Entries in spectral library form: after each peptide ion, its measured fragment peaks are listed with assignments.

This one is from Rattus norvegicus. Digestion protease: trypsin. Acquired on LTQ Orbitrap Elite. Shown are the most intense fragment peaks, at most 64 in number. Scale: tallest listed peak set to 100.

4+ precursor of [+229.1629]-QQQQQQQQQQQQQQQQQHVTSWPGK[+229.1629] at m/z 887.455
101.071, 27 "Imm-Q"
110.071, 5 "Imm-H"
146.092, 15
159.092, 5 "Imm-W"
212.103, 5
230.170, 15 "whole tag"
239.114, 15
240.098, 38
243.648, 4
252.160, 6
257.124, 37 "internal QQ"
265.678, 7 "y3^2+"
274.151, 4
307.677, 8
350.145, 5
351.130, 15
358.229, 17 "b1"
367.173, 11
368.157, 27
371.705, 7
376.276, 11 "y1"
385.183, 20 "internal QQQ"
433.297, 11 "y2"
435.734, 6
462.161, 6
479.188, 6
479.260, 4
486.288, 19 "b2"
495.231, 8
496.213, 11
499.764, 7
513.241, 9 "internal QQQQ"
529.348, 5
530.350, 100 "y3"
586.351, 5 "a3"
614.346, 33 "b3"
624.272, 8
641.302, 7
714.407, 5 "a4"
716.429, 15 "y4"
742.405, 36 "b4"
752.330, 4
769.359, 4
803.459, 10 "y5"
805.938, 4
818.427, 4 "y12-NH3^2+"
833.122, 4
842.470, 6 "a5"
847.423, 5
854.170, 8
870.463, 32 "b5"
882.461, 4 "y13-NH3^2+"
904.508, 25 "y6"
946.479, 5 "y14-NH3^2+"
954.997, 4 "y14^2+"
970.526, 5 "a6"
981.497, 4 "b6-NH3"
998.521, 22 "b6"
1003.578, 11 "y7"
1010.514, 6 "y15-NH3^2+"
1075.044, 7
1126.581, 13 "b7"
1140.638, 8 "y8"
1254.647, 7 "b8"
Confidence: 0.99

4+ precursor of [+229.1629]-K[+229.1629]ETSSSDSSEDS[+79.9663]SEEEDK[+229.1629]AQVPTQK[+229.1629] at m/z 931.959
138.055, 6
186.076, 4
204.087, 8
230.170, 32 "whole tag"
351.721, 14 "y4^2+"
358.739, 7 "b2^2+"
376.275, 17 "y1"
409.263, 5 "b3^2+"
452.778, 6 "b4^2+"
496.295, 5 "b5^2+"
504.335, 9 "y2"
513.286, 6
596.824, 5
597.324, 39 "b7^2+"
605.382, 9 "y3"
616.691, 6
640.841, 9 "b8^2+"
657.413, 7
679.432, 32 "y8^2+"
684.382, 8
702.435, 91 "y4"
736.947, 7 "y9^2+"
738.400, 6
748.879, 11 "b10^2+"
801.513, 11
806.391, 24 "b11^2+"
840.901, 9 "b12-H3PO4^2+"
865.991, 7 "y11^2+"
882.950, 13
898.957, 7
900.438, 6
902.708, 5
902.961, 24
903.211, 38
903.462, 35
907.213, 11
907.464, 63 "p-H3PO4^4+"
907.714, 100 "p-H3PO4^4+ iso1"
907.965, 88 "p-H3PO4^4+ iso2"
911.966, 13
912.216, 24
912.467, 23
924.532, 20
927.453, 9 "p-H2O^4+"
927.705, 8 "p-NH3^4+"
927.956, 12 "p-NH3^4+ iso1"
929.562, 6 "y6"
936.781, 11
942.784, 12
949.447, 5
970.137, 6
974.025, 6 "y13^2+"
975.441, 6 "b20^3+"
975.798, 8
1000.603, 6 "y7"
1008.541, 6 "y14-H3PO4^2+"
1008.804, 6
1009.039, 9 "y14-H3PO4^2+ iso1"
1066.050, 5 "y15-H3PO4^2+"
1135.490, 7 "b17-H3PO4^2+"
1151.570, 10
1156.909, 6
1193.644, 6 "b7"
1217.601, 5 "y18-H3PO4^2+"
Confidence: 0.95
Not ruled out: [+229.1629]-K[+229.1629]ETSSSDSSEDSS[+79.9663]EEEDK[+229.1629]AQVPTQK[+229.1629], 0.05

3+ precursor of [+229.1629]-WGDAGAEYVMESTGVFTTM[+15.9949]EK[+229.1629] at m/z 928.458
102.055, 12 "Imm-E"
110.071, 3
120.081, 9 "Imm-F"
136.076, 100 "Imm-Y"
171.077, 3
171.149, 3
175.119, 3
199.144, 4
201.087, 5
201.123, 3
228.098, 4
229.118, 9
230.170, 20 "whole tag"
235.144, 4
247.197, 4
249.124, 3
263.139, 4
282.108, 2
293.113, 2
298.140, 4
374.677, 3
376.276, 21 "y1"
410.195, 11
474.717, 14
487.308, 2 "y2-H2O"
505.319, 19 "y2"
556.248, 17
562.340, 6
588.356, 10 "y3-CH4SO"
605.782, 11
620.288, 10
646.361, 3
652.354, 9 "y3"
655.318, 2
689.404, 14 "y4-CH4SO"
691.326, 6
748.347, 17
753.401, 9 "y4"
790.451, 19 "y5-CH4SO"
791.388, 3
819.384, 26
854.450, 13 "y5"
919.506, 3
920.430, 5
937.520, 25 "y6-CH4SO"
947.425, 4
948.426, 97
1001.518, 15 "y6"
1036.588, 4 "y7-CH4SO"
1083.495, 6
1093.609, 11 "y8-CH4SO"
1110.487, 3
1111.490, 53
1157.609, 6 "y8"
1182.561, 3
1194.657, 4 "y9-CH4SO"
1210.559, 27
1258.656, 2 "y9"
1281.693, 5 "y10-CH4SO"
1309.627, 9
1345.692, 3 "y10"
1410.733, 3 "y11-CH4SO"
1438.671, 4
1474.733, 3 "y11"
Confidence: 0.90